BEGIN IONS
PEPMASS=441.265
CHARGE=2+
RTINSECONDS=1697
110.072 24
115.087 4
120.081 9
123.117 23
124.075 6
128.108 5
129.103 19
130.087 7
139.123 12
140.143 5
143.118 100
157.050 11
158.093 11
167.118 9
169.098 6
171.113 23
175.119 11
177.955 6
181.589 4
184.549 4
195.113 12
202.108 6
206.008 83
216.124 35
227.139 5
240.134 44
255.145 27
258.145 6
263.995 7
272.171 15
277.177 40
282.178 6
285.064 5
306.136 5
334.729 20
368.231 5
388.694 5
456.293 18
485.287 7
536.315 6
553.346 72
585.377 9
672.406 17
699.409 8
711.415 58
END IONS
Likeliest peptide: GISAPALPR (0.99)
PTMs: none; Molecular formula: C39H68N12O11; Cleavages seen: 6 of 8; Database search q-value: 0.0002; Source protein: A-type ATP synthase subunit A (atpA, Q8U4A6); Taxon: Pyrococcus furiosus; Precursor neutral mass: 880.515 Da; Order not shown by the fragments: G1-I2, A6-L7
Explained peaks: a(2) = 143.118; y(5) = 553.346; y(7) = 711.415; b(3)-H2O = 240.134; y(5)++ = 277.177; y(2)-NH3 = 255.145; b(2) = 171.113; y(4) = 456.293; y(2) = 272.171; y(1)-NH3 = 158.093; y(1) = 175.119; b(3) = 258.145; y(5)-NH3 = 536.315; AP internal = 169.098; y(3)-NH3 = 368.231

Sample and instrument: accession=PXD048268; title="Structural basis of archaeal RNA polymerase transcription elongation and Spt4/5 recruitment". Sample organism: Pyrococcus furiosus. Sample details: strain: HisOnly; material: His-tag affinity eluate from cell lysate; genotype: plasmid expressing 6xHis-tag only; treatment: pulldown bait: His-tag only (control); time: 12 hours growth; medium: half-strength SME with yeast extract, peptone, pyruvate; setting: 95 °C, anaerobic. Proteolytic enzyme: trypsin. Which instrument? Q Exactive HF.